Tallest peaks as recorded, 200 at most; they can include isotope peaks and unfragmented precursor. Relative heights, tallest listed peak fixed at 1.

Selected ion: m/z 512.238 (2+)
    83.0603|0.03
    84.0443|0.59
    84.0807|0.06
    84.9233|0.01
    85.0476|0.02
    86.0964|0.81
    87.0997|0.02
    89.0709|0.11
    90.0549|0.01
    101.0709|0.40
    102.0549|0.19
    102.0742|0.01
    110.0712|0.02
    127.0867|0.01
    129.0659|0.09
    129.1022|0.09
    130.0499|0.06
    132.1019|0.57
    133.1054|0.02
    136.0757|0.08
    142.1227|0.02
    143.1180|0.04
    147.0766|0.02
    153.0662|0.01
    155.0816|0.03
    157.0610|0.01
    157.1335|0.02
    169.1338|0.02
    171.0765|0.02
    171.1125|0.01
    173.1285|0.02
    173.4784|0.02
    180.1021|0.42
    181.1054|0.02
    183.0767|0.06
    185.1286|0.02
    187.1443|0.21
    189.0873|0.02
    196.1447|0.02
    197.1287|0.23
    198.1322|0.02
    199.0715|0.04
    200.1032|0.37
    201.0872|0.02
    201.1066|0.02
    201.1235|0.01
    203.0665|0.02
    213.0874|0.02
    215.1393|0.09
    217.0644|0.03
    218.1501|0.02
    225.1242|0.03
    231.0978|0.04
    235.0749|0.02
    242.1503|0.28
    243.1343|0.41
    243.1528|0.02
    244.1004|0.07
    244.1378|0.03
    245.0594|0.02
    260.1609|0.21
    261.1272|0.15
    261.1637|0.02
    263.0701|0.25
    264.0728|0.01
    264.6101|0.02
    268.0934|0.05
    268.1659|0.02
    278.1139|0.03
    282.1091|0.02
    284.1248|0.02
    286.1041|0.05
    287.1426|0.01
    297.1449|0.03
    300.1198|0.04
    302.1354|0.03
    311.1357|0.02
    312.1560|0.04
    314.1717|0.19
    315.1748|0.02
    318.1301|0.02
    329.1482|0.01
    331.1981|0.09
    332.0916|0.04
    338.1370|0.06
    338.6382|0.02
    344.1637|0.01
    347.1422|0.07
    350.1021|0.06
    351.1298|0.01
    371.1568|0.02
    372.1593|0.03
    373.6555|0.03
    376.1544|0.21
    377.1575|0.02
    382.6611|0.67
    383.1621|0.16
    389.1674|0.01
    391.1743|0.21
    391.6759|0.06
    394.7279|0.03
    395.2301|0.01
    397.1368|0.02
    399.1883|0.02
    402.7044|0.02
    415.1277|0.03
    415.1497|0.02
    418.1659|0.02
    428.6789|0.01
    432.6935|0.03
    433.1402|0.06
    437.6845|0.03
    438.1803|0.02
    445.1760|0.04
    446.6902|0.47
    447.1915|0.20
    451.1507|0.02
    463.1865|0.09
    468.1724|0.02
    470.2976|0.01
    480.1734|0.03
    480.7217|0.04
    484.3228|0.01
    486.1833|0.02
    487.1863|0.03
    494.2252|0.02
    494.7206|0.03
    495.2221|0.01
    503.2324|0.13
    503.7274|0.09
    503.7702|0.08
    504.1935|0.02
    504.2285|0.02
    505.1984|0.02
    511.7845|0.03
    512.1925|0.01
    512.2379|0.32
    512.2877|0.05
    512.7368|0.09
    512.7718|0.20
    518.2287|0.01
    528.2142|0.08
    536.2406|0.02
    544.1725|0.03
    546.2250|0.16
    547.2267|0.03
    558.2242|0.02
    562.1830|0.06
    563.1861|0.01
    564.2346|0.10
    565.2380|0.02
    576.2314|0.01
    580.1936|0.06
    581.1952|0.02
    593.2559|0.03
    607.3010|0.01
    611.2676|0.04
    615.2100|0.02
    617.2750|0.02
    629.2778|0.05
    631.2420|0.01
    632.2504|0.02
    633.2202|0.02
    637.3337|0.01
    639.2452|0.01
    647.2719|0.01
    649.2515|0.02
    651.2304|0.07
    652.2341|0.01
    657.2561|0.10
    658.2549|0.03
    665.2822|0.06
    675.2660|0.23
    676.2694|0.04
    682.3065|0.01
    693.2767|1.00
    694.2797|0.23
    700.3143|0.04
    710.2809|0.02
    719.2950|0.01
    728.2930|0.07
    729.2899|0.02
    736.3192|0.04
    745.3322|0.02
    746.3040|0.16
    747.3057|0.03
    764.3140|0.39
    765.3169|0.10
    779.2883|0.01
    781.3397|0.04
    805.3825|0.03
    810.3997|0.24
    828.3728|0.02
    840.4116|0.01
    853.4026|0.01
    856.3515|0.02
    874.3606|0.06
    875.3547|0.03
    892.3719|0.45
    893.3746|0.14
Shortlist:
* IM[Oxidation]DSTEAQL, 99%
Chemical formula: C41H70N10O18S
Calculated monoisotopic mass: 1022.4590 Da
Share of listed intensity explained: 61%
Precursor neutral mass: 1022.461 Da
Order not shown by the fragments: I1-M2
Peak assignments: 132.1019 [y1], 260.1609 [y2], 331.1981 [y3], 261.1272 [b2], 376.1544 [b3], 463.1865 [b4], 564.2346 [b5], 693.2767 [b6], 764.3140 [b7], 892.3719 [b8], 242.1503 [y2-H2O], 243.1343 [y2-NH3], 314.1717 [y3-NH3], 745.3322 [y7-H2O], 197.1287 [b2-CH4SO], 312.1560 [b3-CH4SO], 399.1883 [b4-CH4SO], 445.1760 [b4-H2O], 546.2250 [b5-H2O], 629.2778 [b6-CH4SO], 675.2660 [b6-H2O], 700.3143 [b7-CH4SO], 746.3040 [b7-H2O], 828.3728 [b8-CH4SO], 874.3606 [b8-H2O], 536.2406 [a5], 665.2822 [a6], 736.3192 [a7], 503.2324 [p-H2O++], 503.7274 [p-NH3++], 512.2379 [p++], 171.0765 [int(ST-H2O)], 183.0767 [int(EA-H2O)], 189.0873 [int(ST)], 200.1032 [int(AQ)], 201.0872 [int(EA)], 203.0665 [int(DS)], 213.0874 [int(TE-H2O)], 231.0978 [int(TE)], 235.0749 [int(M[Oxidation]D-CO)], 263.0701 [int(M[Oxidation]D)], 284.1248 [int(TEA-H2O)], 300.1198 [int(STE-H2O)], 302.1354 [int(TEA)], 311.1357 [int(EAQ-H2O)], 318.1301 [int(STE)], 329.1482 [int(EAQ)], 332.0916 [int(M[Oxidation]DS-H2O)], 350.1021 [int(M[Oxidation]DS)], 389.1674 [int(STEA)], 451.1507 [int(M[Oxidation]DST)], 84.0443 [imm. E-H2O], 86.0964 [imm. L/I], 101.0709 [imm. Q], 102.0549 [imm. E], 85.0476 [imm. E-H2O 13C], 87.0997 [imm. L/I 13C], 102.0742 [imm. Q 13C], 133.1054 [y1 13C], 198.1322 [b2-CH4SO 13C], 201.1066 [int(AQ) 13C], 243.1528 [y2-H2O 13C], 244.1378 [y2-NH3 13C], 261.1637 [y2 13C], 264.0728 [int(M[Oxidation]D) 13C], 315.1748 [y3-NH3 13C], 377.1575 [b3 13C], 504.2285 [p-NH3++ 13C], 512.7368 [p++ 13C], 547.2267 [b5-H2O 13C], 565.2380 [b5 13C], 676.2694 [b6-H2O 13C], 694.2797 [b6 13C], 747.3057 [b7-H2O 13C], 765.3169 [b7 13C], 893.3746 [b8 13C]

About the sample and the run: Organism of origin: Homo sapiens. Sample details: run type: fraction series; strain: SK-N-MC expressing HLA-A*02:01; material: cells; health: Ewing sarcoma; treatment: interferon gamma; dose: 100 IU/mL; time: 24 h; extract: HLA class I peptides (bb7.2 immunoprecipitation); fraction: 4. There was no protease digestion in this experiment. The mass spectrometer used was Orbitrap Fusion, with HCD as the fragmentation method.